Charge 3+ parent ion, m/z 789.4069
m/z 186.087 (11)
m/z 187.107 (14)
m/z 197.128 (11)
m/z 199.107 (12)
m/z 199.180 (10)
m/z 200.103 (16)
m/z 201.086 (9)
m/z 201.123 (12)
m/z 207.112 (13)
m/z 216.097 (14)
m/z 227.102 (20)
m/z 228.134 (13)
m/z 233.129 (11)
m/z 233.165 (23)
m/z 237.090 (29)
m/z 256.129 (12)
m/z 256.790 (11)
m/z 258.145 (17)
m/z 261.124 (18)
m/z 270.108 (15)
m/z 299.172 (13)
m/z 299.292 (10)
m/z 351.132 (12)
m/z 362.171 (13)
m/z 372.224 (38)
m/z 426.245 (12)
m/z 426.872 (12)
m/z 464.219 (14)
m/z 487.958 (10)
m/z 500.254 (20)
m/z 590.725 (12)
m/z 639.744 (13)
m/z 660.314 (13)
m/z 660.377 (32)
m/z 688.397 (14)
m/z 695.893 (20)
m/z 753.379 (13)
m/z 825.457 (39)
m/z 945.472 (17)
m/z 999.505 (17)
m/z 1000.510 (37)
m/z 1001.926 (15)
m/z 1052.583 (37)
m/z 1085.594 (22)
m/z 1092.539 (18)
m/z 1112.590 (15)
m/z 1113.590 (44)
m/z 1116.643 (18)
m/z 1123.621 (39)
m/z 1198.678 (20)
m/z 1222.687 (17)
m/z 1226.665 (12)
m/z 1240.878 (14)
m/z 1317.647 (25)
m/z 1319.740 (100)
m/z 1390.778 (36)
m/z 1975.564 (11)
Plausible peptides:
1. SSNGSAQASSVAPVAGAVHALSELR	90%
Modified residues: none; Calculated mass: 2365.1986 Da; Bonds covered: 7 of 24; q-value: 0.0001; Protein match: Iron-sulfur cluster-binding protein (CT1701, Q8KBT2); Position in protein: 146-170; Taxon: Chlorobaculum tepidum
Fragment ions: int AGA at 200.103, int GSA at 216.097, int VAG at 228.134, int SVA at 258.145, int VAGA at 299.172, y13 2+ at 660.377, y6 at 688.397, y14 2+ at 695.893, y7 at 825.457, y10 at 1052.583, y11 at 1123.621, y12 at 1222.687, y13 at 1319.740, y14 at 1390.778

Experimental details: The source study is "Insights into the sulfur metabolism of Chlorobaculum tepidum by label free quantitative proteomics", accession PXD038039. Material from Chlorobaculum tepidum TLS was analysed. Experimental condition: material: whole cell lysate; time: 20 hours post incubation. The protease here was trypsin. Spectra were acquired by HCD fragmentation.